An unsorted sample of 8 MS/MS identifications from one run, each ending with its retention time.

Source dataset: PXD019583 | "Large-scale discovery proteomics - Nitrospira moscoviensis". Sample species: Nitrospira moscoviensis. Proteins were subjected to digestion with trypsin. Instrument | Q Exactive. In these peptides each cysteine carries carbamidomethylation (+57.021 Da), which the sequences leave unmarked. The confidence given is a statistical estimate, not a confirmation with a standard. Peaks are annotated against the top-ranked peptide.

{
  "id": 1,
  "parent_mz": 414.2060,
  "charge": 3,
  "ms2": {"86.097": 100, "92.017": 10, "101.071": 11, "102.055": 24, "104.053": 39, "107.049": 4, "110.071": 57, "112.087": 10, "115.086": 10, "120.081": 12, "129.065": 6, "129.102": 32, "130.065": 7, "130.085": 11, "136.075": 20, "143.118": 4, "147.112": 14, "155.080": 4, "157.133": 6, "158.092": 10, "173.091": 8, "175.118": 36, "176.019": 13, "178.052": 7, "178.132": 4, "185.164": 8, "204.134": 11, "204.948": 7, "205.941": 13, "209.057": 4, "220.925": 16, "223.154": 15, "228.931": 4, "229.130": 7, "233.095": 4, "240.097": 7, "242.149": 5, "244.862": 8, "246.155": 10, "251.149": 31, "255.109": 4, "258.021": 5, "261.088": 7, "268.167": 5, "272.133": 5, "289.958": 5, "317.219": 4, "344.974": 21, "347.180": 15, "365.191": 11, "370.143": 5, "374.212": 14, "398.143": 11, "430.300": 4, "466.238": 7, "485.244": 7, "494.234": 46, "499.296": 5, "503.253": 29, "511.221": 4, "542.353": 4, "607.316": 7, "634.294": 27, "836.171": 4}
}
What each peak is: 175.118 y1, 246.155 y2, 374.212 y3, 503.253 y4, 634.294 y5, 251.149 b2, 365.191 b3, 494.234 b4, 607.316 b5, 158.092 y1-NH3, 229.130 y2-NH3, 485.244 y4-H2O, 347.180 b3-H2O, 223.154 a2, 466.238 a4, 233.095 internal ME-CO, 261.088 internal ME, 86.097 immonium L/I, 101.071 immonium Q, 102.055 immonium E, 104.053 immonium M, 110.071 immonium H, 112.087 immonium R-NH3
First choice: HLNELMEQAR (99%)
Eluted at 28.8 min

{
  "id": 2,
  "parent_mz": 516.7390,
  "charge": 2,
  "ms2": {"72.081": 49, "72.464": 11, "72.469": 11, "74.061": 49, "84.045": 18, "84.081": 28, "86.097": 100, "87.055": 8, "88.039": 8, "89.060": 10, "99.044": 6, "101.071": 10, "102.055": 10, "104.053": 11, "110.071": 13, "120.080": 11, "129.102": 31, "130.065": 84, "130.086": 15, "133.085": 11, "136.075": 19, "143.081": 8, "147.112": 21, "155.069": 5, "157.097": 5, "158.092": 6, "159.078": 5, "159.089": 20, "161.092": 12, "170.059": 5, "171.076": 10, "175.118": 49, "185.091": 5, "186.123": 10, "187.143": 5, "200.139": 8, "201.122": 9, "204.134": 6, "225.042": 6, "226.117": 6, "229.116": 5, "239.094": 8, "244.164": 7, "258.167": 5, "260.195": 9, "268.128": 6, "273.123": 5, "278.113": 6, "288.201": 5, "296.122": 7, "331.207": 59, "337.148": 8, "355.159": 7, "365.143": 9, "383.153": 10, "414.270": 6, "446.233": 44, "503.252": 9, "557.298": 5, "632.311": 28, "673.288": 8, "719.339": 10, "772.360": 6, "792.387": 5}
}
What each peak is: 175.118 y1, 331.207 y3, 446.233 y4, 632.311 y5, 719.339 y6, 158.092 y1-NH3, 296.122 b3-H2O, 383.153 b4-H2O, 84.045 a1, 185.091 a2, 72.081 immonium V, 74.061 immonium T, 88.039 immonium D, 101.071 immonium Q, 159.089 immonium W
First choice: (-17.03)-QTTSWDGVR (99%)
Eluted at 48.1 min

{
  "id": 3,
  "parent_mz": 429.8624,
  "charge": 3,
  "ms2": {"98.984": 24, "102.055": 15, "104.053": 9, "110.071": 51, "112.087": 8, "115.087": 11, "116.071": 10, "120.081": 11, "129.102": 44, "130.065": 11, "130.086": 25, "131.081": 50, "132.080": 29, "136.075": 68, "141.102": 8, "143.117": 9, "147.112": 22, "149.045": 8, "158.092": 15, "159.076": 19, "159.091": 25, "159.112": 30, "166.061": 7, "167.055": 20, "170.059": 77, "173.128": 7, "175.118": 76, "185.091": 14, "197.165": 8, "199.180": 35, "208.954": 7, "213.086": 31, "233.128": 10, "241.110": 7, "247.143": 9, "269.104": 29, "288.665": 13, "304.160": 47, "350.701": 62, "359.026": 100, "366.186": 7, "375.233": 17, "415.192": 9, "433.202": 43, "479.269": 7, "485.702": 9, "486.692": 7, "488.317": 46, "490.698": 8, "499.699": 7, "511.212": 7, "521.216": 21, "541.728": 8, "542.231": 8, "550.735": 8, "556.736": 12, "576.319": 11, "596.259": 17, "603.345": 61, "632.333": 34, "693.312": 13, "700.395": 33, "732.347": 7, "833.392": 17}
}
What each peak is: 175.118 y1, 304.160 y2, 433.202 y3, 732.347 y6, 833.392 y7, 158.092 y1-NH3, 415.192 y3-H2O, 102.055 immonium E, 104.053 immonium M, 110.071 immonium H, 112.087 immonium R-NH3, 159.091 immonium W
First choice: WMHTEGIEER (99%)
Likely co-fragmented peptide: SAPDLSLR, 2+, precursor 429.74. Ions: 159.076 b2, 375.233 y3, 488.317 y4, 603.345 y5, 700.395 y6
Eluted at 31.1 min

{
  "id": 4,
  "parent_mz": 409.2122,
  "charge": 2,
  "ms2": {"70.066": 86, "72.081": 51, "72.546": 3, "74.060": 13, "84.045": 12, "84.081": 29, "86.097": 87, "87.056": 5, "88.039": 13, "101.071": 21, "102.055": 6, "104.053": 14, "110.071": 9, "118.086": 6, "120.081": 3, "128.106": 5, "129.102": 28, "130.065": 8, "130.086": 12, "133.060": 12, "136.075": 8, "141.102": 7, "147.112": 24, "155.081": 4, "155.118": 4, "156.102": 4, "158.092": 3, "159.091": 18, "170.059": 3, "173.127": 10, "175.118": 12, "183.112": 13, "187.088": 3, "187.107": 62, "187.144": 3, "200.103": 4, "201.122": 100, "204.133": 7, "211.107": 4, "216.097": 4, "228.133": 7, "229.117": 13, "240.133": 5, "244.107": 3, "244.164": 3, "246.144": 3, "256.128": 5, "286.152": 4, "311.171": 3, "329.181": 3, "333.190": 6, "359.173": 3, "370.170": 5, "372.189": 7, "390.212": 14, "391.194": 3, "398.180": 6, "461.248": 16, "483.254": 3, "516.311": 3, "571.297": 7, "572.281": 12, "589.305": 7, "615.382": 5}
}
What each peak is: 147.112 y1, 333.190 y2, 390.212 y3, 461.248 y4, 589.305 y5, 229.117 b2, 129.102 y1-H2O, 130.086 y1-NH3, 572.281 y5-NH3, 211.107 b2-H2O, 88.039 a1, 201.122 a2, 329.181 a3, 84.045 immonium Q-NH3, 84.081 immonium K-NH3, 86.097 immonium L/I, 101.071 immonium Q, 159.091 immonium W
First choice: DLQAGWK (99%)
Eluted at 31.3 min

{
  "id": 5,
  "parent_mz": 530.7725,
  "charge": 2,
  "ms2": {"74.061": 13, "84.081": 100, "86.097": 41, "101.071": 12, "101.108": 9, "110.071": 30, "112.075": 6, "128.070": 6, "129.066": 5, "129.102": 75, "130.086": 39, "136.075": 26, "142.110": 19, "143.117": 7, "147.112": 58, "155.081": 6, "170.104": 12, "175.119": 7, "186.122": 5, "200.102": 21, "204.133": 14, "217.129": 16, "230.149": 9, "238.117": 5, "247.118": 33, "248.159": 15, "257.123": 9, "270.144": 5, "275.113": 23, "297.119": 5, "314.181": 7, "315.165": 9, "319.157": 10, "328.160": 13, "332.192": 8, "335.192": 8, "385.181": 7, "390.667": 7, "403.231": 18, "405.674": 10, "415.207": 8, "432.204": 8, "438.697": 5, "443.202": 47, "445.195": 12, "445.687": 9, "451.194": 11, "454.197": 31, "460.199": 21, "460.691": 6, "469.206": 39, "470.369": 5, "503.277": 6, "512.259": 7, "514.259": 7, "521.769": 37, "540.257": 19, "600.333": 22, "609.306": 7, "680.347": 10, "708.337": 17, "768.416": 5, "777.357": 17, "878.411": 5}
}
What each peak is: 147.112 y1, 204.133 y2, 503.277 y5, 200.102 b2, 129.102 y1-H2O, 130.086 y1-NH3, 186.122 y2-H2O, 540.257 b5-H2O, 101.071 a1, 521.769 precursor-H2O^2, 84.081 immonium K-NH3, 86.097 immonium L/I, 101.108 immonium K
First choice: QAMNIEGLGK (99%)
Eluted at 15.2 min

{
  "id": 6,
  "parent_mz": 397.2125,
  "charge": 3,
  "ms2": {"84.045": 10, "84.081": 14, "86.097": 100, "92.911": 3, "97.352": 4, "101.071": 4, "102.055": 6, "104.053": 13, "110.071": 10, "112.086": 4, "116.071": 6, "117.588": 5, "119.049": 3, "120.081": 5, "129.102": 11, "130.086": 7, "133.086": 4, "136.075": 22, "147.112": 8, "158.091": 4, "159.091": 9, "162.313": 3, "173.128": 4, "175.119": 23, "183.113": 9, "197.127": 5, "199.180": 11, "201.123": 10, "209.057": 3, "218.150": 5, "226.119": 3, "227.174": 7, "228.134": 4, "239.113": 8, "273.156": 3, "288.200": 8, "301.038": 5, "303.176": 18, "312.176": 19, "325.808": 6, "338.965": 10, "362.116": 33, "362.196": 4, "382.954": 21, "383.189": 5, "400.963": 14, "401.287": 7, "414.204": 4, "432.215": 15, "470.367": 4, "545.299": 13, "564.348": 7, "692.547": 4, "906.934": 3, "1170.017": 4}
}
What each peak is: 175.119 y1, 303.176 y2, 432.215 y3, 545.299 y4, 273.156 y4^2, 227.174 b2, 158.091 y1-NH3, 414.204 y3-H2O, 199.180 a2, 84.045 immonium E-H2O, 86.097 immonium L/I, 101.071 immonium Q, 102.055 immonium E, 104.053 immonium M, 112.086 immonium R-NH3
First choice: LIADTMIEQR (99%)
Eluted at 47.0 min

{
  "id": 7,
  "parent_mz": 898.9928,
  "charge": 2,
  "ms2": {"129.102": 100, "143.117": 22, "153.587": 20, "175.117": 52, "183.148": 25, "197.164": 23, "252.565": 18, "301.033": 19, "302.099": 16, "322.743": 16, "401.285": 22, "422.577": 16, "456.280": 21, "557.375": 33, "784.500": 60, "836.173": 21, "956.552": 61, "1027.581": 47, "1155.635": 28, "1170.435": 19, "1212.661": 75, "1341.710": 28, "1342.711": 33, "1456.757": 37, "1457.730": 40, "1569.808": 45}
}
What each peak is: 175.117 y1, 401.285 y3, 557.375 y5, 784.500 y7, 956.552 y9, 1027.581 y10, 1155.635 y11, 1212.661 y12, 1341.710 y13, 1456.757 y14, 1569.808 y15, 456.280 b4, 302.099 internal DEG, 1342.711 y13 isotope
First choice: KVLDEGQAGDNIGVLLR (99%)
Eluted at 60.7 min

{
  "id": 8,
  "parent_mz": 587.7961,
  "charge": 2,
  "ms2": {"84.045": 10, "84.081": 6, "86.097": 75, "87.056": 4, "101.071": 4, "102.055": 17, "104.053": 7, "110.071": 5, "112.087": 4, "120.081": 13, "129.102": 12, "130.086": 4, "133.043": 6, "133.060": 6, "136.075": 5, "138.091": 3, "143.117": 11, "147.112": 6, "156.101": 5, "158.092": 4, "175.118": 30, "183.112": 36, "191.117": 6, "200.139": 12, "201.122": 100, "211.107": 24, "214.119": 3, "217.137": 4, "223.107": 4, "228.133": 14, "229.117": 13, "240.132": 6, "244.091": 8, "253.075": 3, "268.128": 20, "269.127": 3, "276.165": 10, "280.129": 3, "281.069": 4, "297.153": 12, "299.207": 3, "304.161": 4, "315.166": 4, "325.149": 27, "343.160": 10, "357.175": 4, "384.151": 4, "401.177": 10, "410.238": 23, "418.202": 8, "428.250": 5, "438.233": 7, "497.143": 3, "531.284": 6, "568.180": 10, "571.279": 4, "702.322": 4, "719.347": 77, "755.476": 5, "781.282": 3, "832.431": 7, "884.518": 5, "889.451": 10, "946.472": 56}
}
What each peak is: 175.118 y1, 304.161 y2, 418.202 y3, 531.284 y4, 719.347 y6, 832.431 y7, 889.451 y8, 946.472 y9, 229.117 b2, 343.160 b4, 158.092 y1-NH3, 401.177 y3-NH3, 571.279 y5-NH3, 702.322 y6-NH3, 211.107 b2-H2O, 268.128 b3-H2O, 325.149 b4-H2O, 438.233 b5-H2O, 102.055 a1, 201.122 a2, 315.166 a4, 200.139 internal LN-CO, 214.119 internal VGG, 228.133 internal LN, 244.091 internal NE, 357.175 internal LNE, 84.045 immonium E-H2O, 86.097 immonium L/I, 87.056 immonium N, 104.053 immonium M, 112.087 immonium R-NH3
First choice: EVGGIMGLNER (99%)
Eluted at 47.2 min